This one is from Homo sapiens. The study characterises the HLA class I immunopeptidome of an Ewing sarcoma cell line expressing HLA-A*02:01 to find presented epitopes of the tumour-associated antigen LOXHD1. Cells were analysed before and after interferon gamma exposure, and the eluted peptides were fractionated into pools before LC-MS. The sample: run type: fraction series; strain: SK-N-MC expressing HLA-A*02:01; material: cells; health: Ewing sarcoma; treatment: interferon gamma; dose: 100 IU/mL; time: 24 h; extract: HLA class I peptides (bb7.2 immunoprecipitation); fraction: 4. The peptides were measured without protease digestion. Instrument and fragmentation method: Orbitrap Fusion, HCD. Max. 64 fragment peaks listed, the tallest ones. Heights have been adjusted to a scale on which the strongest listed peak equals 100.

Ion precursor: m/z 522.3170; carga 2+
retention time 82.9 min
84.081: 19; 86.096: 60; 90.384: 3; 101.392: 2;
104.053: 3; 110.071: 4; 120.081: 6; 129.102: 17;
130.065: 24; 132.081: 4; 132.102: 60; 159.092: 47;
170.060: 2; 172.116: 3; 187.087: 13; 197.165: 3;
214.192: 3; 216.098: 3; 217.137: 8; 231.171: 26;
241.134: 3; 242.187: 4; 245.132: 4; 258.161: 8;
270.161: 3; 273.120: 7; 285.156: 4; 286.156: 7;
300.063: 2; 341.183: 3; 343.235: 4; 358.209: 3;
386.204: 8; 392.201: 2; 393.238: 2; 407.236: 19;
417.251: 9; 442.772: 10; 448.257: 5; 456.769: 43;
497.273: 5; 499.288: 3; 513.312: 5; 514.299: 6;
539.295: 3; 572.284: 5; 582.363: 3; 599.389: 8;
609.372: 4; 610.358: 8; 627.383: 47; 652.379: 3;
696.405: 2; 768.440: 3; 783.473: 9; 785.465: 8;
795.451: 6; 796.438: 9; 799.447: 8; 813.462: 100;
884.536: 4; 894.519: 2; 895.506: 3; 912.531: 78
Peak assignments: 132.102 [y1 +L], 231.171 [y2 +V], 417.251 [y3 +W], 242.187 [b2 +KL], 343.235 [b3 +T], 514.299 [b5 +NG], 627.383 [b6 +I], 813.462 [b7 +W], 407.236 [b7++], 912.531 [b8 +V], 456.769 [b8++], 497.273 [b5-NH3], 609.372 [b6-H2O], 610.358 [b6-NH3], 795.451 [b7-H2O], 796.438 [b7-NH3], 894.519 [b8-H2O], 895.506 [b8-NH3], 448.257 [b8-NH3++], 214.192 [a2], 599.389 [a6], 785.465 [a7], 884.536 [a8], 513.312 [prec-H2O++], 216.098 [TN internal], 258.161 [WV-CO internal], 273.120 [TNG internal], 285.156 [NGI internal], 286.156 [WV internal], 386.204 [LTNG internal], 84.081 [imm K-NH3], 86.096 [imm L/I], 159.092 [imm W]
Putative peptide: KLTNGIWVL
Chance of being right: 99%
Not ruled out: nothing close
PTMs: none
Elemental formula: C50H82N12O12
Calculated mass: 1042.6175 Da
Explained intensity: 79%
Taxon: Homo sapiens
Neutral mass: 1042.619 Da
Residues the ladder does not order: K1-L2, N4-G5